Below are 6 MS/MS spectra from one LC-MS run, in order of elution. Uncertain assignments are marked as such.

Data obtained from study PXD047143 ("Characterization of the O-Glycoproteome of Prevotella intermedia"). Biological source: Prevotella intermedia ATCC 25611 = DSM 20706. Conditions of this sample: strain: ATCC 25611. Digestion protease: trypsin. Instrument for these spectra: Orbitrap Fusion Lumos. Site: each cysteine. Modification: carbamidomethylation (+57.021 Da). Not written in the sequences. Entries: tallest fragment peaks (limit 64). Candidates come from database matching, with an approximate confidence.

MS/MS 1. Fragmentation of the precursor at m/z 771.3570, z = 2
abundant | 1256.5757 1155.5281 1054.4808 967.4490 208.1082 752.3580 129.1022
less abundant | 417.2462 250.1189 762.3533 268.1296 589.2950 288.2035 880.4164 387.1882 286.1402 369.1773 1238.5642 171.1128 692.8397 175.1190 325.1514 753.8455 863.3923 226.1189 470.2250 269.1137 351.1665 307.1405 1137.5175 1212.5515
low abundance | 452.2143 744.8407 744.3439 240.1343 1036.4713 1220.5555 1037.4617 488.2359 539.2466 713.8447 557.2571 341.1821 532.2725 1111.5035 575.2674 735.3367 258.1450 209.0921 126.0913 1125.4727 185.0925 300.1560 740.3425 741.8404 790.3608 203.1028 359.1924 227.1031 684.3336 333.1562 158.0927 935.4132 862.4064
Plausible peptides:
1. (+42.01)-DKTTSSQYGDELR | 0.85
2. another sequence or form | 0.15
Formula: C63H100N18O27; Calculated monoisotopic mass: 1540.7005 Da; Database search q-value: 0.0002; Measured neutral mass: 1540.699 Da
Marked peaks: 158.0927 (y1-NH3+) | 175.1190 (y1+) | 185.0925 (int. TT-H2O) | 203.1028 (int. TT) | 258.1450 (a2+) | 268.1296 (b2-H2O+) | 269.1137 (b2-NH3+) | 286.1402 (b2+) | 288.2035 (y2+) | 359.1924 (a3+) | 369.1773 (b3-H2O+) | 387.1882 (b3+) | 417.2462 (y3+) | 470.2250 (b4-H2O+) | 488.2359 (b4+) | 532.2725 (y4+) | 557.2571 (b5-H2O+) | 575.2674 (b5+) | 589.2950 (y5+) | 692.8397 (y12++) | 735.3367 (y6-NH3+) | 752.3580 (y6+) | 762.3533 (precursor-H2O++) | 790.3608 (b7+) | 862.4064 (y7-H2O+) | 863.3923 (y7-NH3+) | 880.4164 (y7+) | 935.4132 (b8-H2O+) | 967.4490 (y8+) | 1036.4713 (y9-H2O+) | 1037.4617 (y9-NH3+) | 1054.4808 (y9+) | 1125.4727 (b10+) | 1137.5175 (y10-H2O+) | 1155.5281 (y10+) | 1238.5642 (y11-H2O+) | 1256.5757 (y11+)

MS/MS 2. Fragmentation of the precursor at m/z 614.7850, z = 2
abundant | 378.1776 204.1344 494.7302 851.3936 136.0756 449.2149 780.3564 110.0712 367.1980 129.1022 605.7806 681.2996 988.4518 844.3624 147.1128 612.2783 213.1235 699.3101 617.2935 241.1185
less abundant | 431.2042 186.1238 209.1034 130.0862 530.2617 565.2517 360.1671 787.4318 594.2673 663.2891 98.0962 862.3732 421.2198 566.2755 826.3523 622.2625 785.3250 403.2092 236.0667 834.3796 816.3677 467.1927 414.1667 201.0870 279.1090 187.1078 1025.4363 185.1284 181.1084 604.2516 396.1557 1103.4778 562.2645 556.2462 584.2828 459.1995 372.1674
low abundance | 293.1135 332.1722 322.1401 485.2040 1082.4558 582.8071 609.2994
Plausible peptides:
1. (+26.02)-VDHAYSYYGK | 0.75
2. another sequence or form | 0.25
Measured neutral mass: 1227.555 Da
Marked peaks: 98.0962 (a1+) | 110.0712 (H immonium) | 129.1022 (y1-H2O+) | 130.0862 (y1-NH3+) | 136.0756 (Y immonium) | 147.1128 (y1+) | 181.1084 (int. HA-CO) | 186.1238 (y2-H2O+) | 187.1078 (y2-NH3+) | 204.1344 (y2+) | 209.1034 (int. HA) | 213.1235 (a2+) | 241.1185 (b2+) | 322.1401 (int. AYS) | 360.1671 (b3-H2O+) | 367.1980 (y3+) | 372.1674 (int. HAY) | 378.1776 (b3+) | 396.1557 (int. YSY-H2O) | 414.1667 (int. YSY) | 421.2198 (a4+) | 431.2042 (b4-H2O+) | 449.2149 (b4+) | 459.1995 (int. HAYS) | 485.2040 (int. AYSY) | 494.7302 (y8++) | 530.2617 (y4+) | 584.2828 (a5+) | 594.2673 (b5-H2O+) | 605.7806 (precursor-H2O++) | 612.2783 (b5+) | 617.2935 (y5+) | 681.2996 (b6-H2O+) | 699.3101 (b6+) | 780.3564 (y6+) | 834.3796 (a7+) | 844.3624 (b7-H2O+) | 851.3936 (y7+) | 862.3732 (b7+) | 988.4518 (y8+) | 1025.4363 (b8+) | 1082.4558 (b9+) | 1103.4778 (y9+)

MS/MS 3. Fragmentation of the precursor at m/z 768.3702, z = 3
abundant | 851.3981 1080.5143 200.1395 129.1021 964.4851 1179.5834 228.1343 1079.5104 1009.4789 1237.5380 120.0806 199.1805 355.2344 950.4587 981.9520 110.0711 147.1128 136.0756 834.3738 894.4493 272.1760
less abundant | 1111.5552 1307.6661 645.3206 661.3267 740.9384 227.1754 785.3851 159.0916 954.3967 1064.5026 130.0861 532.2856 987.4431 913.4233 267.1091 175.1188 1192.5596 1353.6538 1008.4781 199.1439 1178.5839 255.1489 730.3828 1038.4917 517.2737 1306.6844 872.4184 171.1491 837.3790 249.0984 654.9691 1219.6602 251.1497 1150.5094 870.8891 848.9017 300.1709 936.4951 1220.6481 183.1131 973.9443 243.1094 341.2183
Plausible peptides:
1. NIIHEDEVNQFLW(+3.99)ENRDK | 0.90
Formula: C100H151N29O34; Calculated monoisotopic mass: 2302.0978 Da; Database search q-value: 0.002; Measured neutral mass: 2302.089 Da
Marked peaks: 110.0711 (H immonium) | 120.0806 (F immonium) | 129.1021 (y1-H2O+) | 130.0861 (y1-NH3+) | 147.1128 (y1+) | 159.0916 (W immonium) | 199.1805 (int. II-CO) | 200.1395 (a2+) | 227.1754 (int. II) | 228.1343 (b2+) | 243.1094 (int. NQ) | 249.0984 (int. HE-H2O) | 251.1497 (int. IH) | 267.1091 (int. HE) | 341.2183 (b3+) | 532.2856 (y4+) | 654.9691 (y15+++) | 661.3267 (y5+) | 848.9017 (y13++) | 851.3981 (b7+) | 913.4233 (y14++) | 950.4587 (b8+) | 964.4851 (y7+) | 981.9520 (y15++) | 1038.4917 (y16++) | 1064.5026 (b9+) | 1111.5552 (y8+) | 1192.5596 (b10+) | 1353.6538 (y10+)

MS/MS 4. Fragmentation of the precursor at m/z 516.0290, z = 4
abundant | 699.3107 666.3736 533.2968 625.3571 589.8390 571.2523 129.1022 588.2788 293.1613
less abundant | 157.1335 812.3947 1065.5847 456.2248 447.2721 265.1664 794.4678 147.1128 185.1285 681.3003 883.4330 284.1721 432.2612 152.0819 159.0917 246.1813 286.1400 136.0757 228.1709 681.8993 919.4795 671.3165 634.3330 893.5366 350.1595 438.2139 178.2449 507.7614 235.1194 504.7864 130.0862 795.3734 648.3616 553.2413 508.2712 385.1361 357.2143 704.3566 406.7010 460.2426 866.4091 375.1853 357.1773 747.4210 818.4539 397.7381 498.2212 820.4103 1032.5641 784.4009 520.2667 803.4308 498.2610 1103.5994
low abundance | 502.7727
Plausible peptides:
1. (+42.01)-HIYDQLALGDVKPHWVK | 0.75
2. another sequence or form | 0.25
Measured neutral mass: 2060.087 Da
Marked peaks: 129.1022 (y1-H2O+) | 130.0862 (y1-NH3+) | 136.0757 (Y immonium) | 147.1128 (y1+) | 152.0819 (a1+) | 157.1335 (int. LA-CO) | 159.0917 (W immonium) | 185.1285 (int. LA) | 228.1709 (y2-H2O+) | 235.1194 (int. PH) | 246.1813 (y2+) | 265.1664 (a2+) | 286.1400 (int. LGD) | 293.1613 (b2+) | 350.1595 (b5++) | 357.1773 (int. DQL) | 397.7381 (y6++) | 406.7010 (b6++) | 432.2612 (y3+) | 438.2139 (b3-H2O+) | 447.2721 (y7++) | 456.2248 (b3+) | 498.2610 (b13+++) | 504.7864 (y8++) | 520.2667 (int. PHWV) | 533.2968 (y9++) | 553.2413 (b4-H2O+) | 571.2523 (b4+) | 589.8390 (y10++) | 625.3571 (y11++) | 666.3736 (y5+) | 671.3165 (a5+) | 681.3003 (b5-H2O+) | 681.8993 (y12++) | 699.3107 (b5+) | 784.4009 (a6+) | 794.4678 (y6+) | 795.3734 (b6-NH3+) | 812.3947 (b6+) | 866.4091 (b7-NH3+) | 883.4330 (b7+) | 893.5366 (y7+) | 1065.5847 (y9+)

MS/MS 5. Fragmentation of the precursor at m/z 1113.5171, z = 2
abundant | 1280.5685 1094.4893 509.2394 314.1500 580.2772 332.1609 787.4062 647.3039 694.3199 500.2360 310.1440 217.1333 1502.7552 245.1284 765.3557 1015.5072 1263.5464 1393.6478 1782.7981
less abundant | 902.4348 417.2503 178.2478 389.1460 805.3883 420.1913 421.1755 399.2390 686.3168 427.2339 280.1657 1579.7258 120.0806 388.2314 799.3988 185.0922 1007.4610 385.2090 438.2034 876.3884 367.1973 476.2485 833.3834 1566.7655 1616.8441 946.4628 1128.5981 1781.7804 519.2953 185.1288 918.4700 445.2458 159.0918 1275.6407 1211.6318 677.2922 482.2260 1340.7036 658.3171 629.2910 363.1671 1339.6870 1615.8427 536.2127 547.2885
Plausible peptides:
1. FPSISDWIWSNQANAAQM(+31.99)K | 0.90
Formula: C99H144N26O31S; Calculated monoisotopic mass: 2225.0212 Da; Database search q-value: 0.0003; Measured neutral mass: 2225.020 Da
Marked peaks: 120.0806 (F immonium) | 159.0918 (W immonium) | 185.0922 (int. PS) | 217.1333 (a2+) | 245.1284 (b2+) | 310.1440 (y2+) | 314.1500 (b3-H2O+) | 332.1609 (b3+) | 385.2090 (int. PSIS) | 389.1460 (int. SDW) | 417.2503 (a4+) | 420.1913 (y3-H2O+) | 421.1755 (y3-NH3+) | 427.2339 (b4-H2O+) | 438.2034 (y3+) | 445.2458 (b4+) | 500.2360 (int. PSISD) | 509.2394 (y4+) | 580.2772 (y5+) | 629.2910 (b6-H2O+) | 647.3039 (b6+) | 677.2922 (y6-NH3+) | 686.3168 (int. PSISDW) | 694.3199 (y6+) | 765.3557 (y7+) | 805.3883 (a7+) | 833.3834 (b7+) | 876.3884 (y8-NH3+) | 918.4700 (a8+) | 946.4628 (b8+) | 1007.4610 (y9+) | 1094.4893 (y10+) | 1263.5464 (y11-NH3+) | 1280.5685 (y11+) | 1393.6478 (y12+) | 1579.7258 (y13+) | 1781.7804 (y15+) | 1782.7981 (y15+ isotope)

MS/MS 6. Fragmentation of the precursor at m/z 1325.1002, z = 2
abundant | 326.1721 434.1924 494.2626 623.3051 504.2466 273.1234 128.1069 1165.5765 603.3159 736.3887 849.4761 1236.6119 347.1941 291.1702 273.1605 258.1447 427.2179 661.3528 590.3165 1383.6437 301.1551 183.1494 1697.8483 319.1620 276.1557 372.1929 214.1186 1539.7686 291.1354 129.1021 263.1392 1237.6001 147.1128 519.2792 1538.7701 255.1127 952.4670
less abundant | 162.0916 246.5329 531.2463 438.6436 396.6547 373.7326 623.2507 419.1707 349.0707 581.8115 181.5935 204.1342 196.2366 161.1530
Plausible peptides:
1. (+42.01)-LYDPLDTENYM(+15.99)ASNDLLEFAEK | 0.85
2. another sequence or form | 0.15
Formula: C117H173N25O43S; Calculated monoisotopic mass: 2648.1840 Da; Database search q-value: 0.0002; Measured neutral mass: 2648.186 Da
Marked peaks: 128.1069 (a1+) | 129.1021 (y1-H2O+) | 147.1128 (y1+) | 258.1447 (y2-H2O+) | 276.1557 (y2+) | 291.1702 (a2+) | 301.1551 (b2-H2O+) | 319.1620 (b2+) | 326.1721 (int. DPL) | 347.1941 (y3+) | 427.2179 (int. PLDT) | 434.1924 (b3+) | 494.2626 (y4+) | 531.2463 (b4+) | 623.3051 (y5+) | 736.3887 (y6+) | 849.4761 (y7+) | 1165.5765 (y10+) | 1236.6119 (y11+) | 1383.6437 (y12+)